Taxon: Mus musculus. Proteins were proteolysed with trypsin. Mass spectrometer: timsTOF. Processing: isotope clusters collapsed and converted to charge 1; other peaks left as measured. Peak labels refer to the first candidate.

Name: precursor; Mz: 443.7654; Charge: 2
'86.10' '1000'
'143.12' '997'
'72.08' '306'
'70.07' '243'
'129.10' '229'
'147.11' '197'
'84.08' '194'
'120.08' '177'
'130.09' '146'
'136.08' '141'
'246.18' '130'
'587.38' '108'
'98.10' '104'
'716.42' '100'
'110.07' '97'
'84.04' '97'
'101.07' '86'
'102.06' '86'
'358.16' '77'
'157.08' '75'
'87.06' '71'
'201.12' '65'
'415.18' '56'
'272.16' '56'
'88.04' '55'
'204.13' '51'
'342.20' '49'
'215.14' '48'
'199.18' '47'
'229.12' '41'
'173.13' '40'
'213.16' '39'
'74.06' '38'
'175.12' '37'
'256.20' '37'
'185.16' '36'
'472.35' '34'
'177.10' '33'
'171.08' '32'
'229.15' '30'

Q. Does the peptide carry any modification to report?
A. Yes, carbamidomethylation on the N-terminus.

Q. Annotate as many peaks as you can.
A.
| m/z | ion |
|---|---|
| 147.11 | y1+ |
| 246.18 | y2+ |
| 472.35 | y4+ |
| 587.38 | y5+ |
| 716.42 | y6+ |
| 415.18 | b3+ |
| 129.10 | y1-H2O+ |
| 130.09 | y1-NH3+ |
| 229.15 | y2-NH3+ |
| 143.12 | a1+ |
| 272.16 | a2+ |
| 185.16 | int. IV-CO |
| 201.12 | int. DL-CO |
| 213.16 | int. IV |
| 229.12 | int. DL |
| 342.20 | int. DLI |
| 358.16 | int. EDL |
| 72.08 | imm(V) |
| 84.04 | imm(E-H2O) |
| 84.08 | imm(K-NH3) |
| 86.10 | imm(L/I) |
| 88.04 | imm(D) |
| 102.06 | imm(E) |

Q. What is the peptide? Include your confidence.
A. (cam)-LEDLIVK
ID confidence: 90%

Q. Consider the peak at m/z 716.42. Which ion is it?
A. The peak at m/z 716.42 comes from y6+, that is, the last 6 residues (EDLIVK), charge 1+.

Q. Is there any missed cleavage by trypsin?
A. No, none.

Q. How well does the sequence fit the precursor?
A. The m/z should be 443.7658 in theory, so the error is -1.0 ppm.